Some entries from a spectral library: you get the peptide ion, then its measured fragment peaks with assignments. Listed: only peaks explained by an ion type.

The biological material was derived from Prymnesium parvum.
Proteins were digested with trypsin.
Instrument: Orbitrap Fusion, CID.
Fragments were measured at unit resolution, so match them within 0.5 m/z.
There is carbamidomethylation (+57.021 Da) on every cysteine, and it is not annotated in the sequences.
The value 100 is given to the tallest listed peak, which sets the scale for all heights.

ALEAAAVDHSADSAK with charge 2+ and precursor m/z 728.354
(830.5; 100) (y8)
(1000.5; 98) (y10)
(929.5; 79) (y9)
(1151.6; 56) (b12)
(527.3; 53) (b6)
(715.4; 45) (y7)
(1071.6; 45) (y11)
(719.4; 44) (precursor-H2O++)
(1001.5; 43) (y10 13C)
(305.2; 37) (y3)
(636.3; 36) (y13++)
(831.4; 36) (y8 13C)
(456.2; 28) (b5)
(930.4; 27) (y9 13C)
(578.3; 26) (y6)
(626.3; 25) (b7)
(1142.7; 24) (y12)
(571.8; 24) (y12++)
(1072.5; 17) (y11 13C)
(1152.5; 17) (b12 13C)
(314.2; 17) (b3)
(1036.5; 10) (b11)
(878.6; 10) (b9)
(1309.6; 9) (b14)
(428.2; 9) (a5)
(1143.7; 9) (y12 13C)
(499.3; 8) (a6)
(1291.6; 8) (b14-H2O)
(536.3; 7) (y11++)
(598.3; 7) (a7)
(420.4; 7) (y4)
(528.2; 6) (b6 13C)
(812.3; 6) (y8-H2O)
(627.2; 6) (b7 13C)
(982.6; 6) (y10-H2O)
(1292.4; 6) (b14-H2O 13C)
Confidence in the match: 99%